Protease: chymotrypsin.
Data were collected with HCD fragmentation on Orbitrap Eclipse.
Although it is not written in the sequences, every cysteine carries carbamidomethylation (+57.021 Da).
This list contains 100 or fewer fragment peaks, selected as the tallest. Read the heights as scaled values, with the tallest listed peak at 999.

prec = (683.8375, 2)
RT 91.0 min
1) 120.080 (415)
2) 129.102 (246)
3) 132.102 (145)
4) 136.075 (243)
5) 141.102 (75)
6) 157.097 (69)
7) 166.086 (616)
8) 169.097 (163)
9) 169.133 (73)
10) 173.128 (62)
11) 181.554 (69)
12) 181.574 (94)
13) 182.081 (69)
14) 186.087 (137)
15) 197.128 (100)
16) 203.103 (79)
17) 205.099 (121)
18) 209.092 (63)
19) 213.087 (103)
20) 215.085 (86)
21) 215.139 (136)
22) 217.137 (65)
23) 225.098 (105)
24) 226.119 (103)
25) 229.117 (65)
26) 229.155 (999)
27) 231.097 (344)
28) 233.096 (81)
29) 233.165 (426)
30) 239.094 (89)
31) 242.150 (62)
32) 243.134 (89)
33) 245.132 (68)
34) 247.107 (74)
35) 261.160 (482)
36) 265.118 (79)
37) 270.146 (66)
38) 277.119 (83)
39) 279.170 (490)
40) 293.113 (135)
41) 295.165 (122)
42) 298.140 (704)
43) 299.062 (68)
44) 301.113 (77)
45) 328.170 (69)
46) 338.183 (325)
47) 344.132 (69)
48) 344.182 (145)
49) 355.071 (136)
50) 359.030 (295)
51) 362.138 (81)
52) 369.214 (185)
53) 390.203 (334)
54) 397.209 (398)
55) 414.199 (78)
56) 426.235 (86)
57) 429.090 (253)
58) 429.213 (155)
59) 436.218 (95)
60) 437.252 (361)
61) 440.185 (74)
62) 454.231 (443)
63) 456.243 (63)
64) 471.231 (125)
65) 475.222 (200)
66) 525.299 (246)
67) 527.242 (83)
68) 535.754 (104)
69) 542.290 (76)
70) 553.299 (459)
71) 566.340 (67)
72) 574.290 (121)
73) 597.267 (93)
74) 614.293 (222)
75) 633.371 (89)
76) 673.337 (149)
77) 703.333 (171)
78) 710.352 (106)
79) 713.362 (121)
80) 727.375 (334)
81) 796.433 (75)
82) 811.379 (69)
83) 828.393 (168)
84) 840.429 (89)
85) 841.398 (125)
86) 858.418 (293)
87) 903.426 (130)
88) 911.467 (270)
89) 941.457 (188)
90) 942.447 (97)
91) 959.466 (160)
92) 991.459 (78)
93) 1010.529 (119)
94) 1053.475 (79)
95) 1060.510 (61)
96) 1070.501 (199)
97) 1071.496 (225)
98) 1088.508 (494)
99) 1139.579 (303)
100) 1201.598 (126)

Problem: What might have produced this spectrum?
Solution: ANKDGQLMTELF
Match probability: 99%

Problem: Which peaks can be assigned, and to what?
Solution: 166.09 -> y1, 279.17 -> y2, 1053.48 -> y9, 186.09 -> b2, 429.21 -> b4, 614.29 -> b6, 727.38 -> b7, 858.42 -> b8, 959.47 -> b9, 1088.51 -> b10, 1201.60 -> b11, 261.16 -> y2-18, 390.20 -> y3-18, 597.27 -> b6-17, 710.35 -> b7-17, 841.40 -> b8-17, 941.46 -> b9-18, 942.45 -> b9-17, 471.23 -> b9-18^2+, 1070.50 -> b10-18, 1071.50 -> b10-17, 535.75 -> b10-18^2+, 1060.51 -> a10, 301.11 -> int DGQ, 344.18 -> int TEL, 362.14 -> int MTE, 414.20 -> int DGQL, 475.22 -> int LMTE, 120.08 -> immonium F

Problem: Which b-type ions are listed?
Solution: b2, b4, b6, b7, b8, b9, b10 and b11.